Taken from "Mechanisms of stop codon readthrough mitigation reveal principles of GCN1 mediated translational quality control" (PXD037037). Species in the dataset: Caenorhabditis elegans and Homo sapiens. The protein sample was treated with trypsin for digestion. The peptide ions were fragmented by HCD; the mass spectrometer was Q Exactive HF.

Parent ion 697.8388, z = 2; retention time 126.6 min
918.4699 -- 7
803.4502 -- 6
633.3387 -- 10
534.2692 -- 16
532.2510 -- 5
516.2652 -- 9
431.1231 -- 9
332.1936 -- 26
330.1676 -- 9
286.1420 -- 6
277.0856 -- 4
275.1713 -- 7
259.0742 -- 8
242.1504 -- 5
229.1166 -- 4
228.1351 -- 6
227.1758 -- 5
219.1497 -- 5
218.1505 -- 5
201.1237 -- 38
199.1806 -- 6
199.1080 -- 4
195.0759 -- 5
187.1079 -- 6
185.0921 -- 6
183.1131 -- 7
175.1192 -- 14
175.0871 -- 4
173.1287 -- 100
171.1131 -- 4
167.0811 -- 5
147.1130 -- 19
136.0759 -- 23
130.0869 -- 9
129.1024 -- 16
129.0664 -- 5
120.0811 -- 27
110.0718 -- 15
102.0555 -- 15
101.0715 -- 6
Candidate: SIEM[Oxidation]DGLVW[Oxidation]GGAK, 0.90
Theoretical neutral mass: 1393.6548 Da
Precursor mass error: +5.9 ppm
Explained intensity: 67%
Bonds covered: 10 of 12
Residues whose order the peaks leave open: S1-I2, G6-L7
Ions assigned: 147.1130: y1; 218.1505: y2; 275.1713: y3; 332.1936: y4; 534.2692: y5; 633.3387: y6; 803.4502: y8; 918.4699: y9; 201.1237: b2; 330.1676: b3; 129.1024: y1-H2O; 130.0869: y1-NH3; 183.1131: b2-H2O; 173.1287: a2; 101.0715: int. GA-CO; 129.0664: int. GA; 171.1131: int. GL; 259.0742: int. EM[Oxidation]-H2O; 277.0856: int. EM[Oxidation]; 286.1420: int. DGL; 102.0555: E immonium